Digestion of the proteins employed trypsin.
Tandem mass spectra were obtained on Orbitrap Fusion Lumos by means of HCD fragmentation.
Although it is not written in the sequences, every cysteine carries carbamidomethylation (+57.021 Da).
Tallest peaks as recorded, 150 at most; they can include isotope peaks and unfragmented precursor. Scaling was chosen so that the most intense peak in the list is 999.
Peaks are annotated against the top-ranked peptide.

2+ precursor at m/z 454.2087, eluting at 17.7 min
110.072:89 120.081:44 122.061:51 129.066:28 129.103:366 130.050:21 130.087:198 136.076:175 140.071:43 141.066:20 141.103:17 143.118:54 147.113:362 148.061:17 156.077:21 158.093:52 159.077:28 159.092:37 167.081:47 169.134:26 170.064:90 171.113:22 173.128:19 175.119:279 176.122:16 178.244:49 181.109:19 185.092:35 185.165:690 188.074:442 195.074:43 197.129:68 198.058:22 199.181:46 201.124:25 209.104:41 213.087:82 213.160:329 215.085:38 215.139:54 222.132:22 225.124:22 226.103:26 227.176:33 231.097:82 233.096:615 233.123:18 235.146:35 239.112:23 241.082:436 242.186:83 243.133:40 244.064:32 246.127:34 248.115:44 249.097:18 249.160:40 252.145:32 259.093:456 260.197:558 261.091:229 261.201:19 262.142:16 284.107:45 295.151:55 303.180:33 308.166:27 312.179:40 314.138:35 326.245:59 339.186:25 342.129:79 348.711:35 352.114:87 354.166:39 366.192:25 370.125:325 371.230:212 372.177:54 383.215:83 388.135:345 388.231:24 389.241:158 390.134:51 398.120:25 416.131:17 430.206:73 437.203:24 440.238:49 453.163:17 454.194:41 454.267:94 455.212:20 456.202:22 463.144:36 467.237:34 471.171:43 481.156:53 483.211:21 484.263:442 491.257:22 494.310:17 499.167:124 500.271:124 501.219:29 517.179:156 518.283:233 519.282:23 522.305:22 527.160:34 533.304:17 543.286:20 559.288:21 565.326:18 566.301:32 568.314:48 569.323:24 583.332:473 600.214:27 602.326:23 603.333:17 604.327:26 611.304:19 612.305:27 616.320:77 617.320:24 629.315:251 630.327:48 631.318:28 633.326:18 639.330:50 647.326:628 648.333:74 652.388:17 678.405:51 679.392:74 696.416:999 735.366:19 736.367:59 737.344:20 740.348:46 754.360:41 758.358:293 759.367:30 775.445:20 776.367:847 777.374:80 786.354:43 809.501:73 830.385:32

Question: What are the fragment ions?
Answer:
y1 +K: 147.113
y2 +L: 260.197
y3 +E: 389.241
y4 +E: 518.283
y5 +E: 647.326
y6 +E: 776.367
b2 +ME: 261.091
b3 +E: 390.134
y1-18: 129.103
y1-17: 130.087
y2-18: 242.186
y3-18: 371.230
y4-18: 500.271
y5-18: 629.315
y6-18: 758.358
a2: 233.096
int. EEL-18: 354.166
int. EEE-18: 370.125
int. EEL: 372.177
int. EEE: 388.135
int. EEEL: 501.219
int. EEEE: 517.179
y2 M+1: 261.201
y4 M+1: 519.282
y5 M+1: 648.333
y6-18 M+1: 759.367
y6 M+1: 777.374

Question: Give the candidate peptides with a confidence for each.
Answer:
  MEEEELK - 0.99
Apparently also in the isolation window: VILVTAHR (2+, m/z 454.79): y1 175.119, b2 213.160, y2 312.179, b3 326.245, y3 383.215, y4 484.263, y5 583.332, y6 696.416, y7 809.501